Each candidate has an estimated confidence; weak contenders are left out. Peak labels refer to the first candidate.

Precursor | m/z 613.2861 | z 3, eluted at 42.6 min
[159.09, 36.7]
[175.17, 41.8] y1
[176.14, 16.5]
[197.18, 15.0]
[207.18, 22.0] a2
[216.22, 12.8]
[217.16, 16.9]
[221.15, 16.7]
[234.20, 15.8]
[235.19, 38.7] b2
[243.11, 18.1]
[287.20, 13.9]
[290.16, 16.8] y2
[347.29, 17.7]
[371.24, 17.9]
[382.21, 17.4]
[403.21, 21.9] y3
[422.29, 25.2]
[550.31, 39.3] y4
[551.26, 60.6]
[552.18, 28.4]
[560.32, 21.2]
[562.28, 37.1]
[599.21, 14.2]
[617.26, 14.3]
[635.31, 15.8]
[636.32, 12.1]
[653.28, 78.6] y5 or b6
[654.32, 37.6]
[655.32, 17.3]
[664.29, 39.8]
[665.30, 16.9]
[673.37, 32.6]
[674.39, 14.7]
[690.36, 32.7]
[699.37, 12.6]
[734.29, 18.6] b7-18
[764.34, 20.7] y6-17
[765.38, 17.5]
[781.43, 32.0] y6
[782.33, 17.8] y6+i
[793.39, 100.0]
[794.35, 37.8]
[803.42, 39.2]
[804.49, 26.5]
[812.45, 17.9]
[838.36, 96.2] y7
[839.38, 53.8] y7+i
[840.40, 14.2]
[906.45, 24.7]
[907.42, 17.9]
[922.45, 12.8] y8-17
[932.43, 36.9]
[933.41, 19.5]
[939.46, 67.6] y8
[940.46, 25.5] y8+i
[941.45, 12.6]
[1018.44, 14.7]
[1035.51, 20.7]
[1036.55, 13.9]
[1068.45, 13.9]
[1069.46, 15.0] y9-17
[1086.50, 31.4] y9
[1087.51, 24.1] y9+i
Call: FSESTTVFTGQCFIDR (0.99)
Calculated mass: 1836.8352 Da | Error: +0.7 ppm | Bond coverage: 9 of 15 | Protein match: Avidin (AVD, P02701) | Residues: 96-111 | Residues the ladder does not order: F1-S2, E3-V7, Q11-C12

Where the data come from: The sample was taken from Mus musculus. Sample conditions: material: pancreatic cancer cells; genotype: wild type (parental); extract: cell surface biotinylation enrichment. Digestion protease: trypsin. Instrument: Orbitrap Fusion Lumos (fragmentation by HCD). MS2 resolution: low (0.5 m/z tolerance).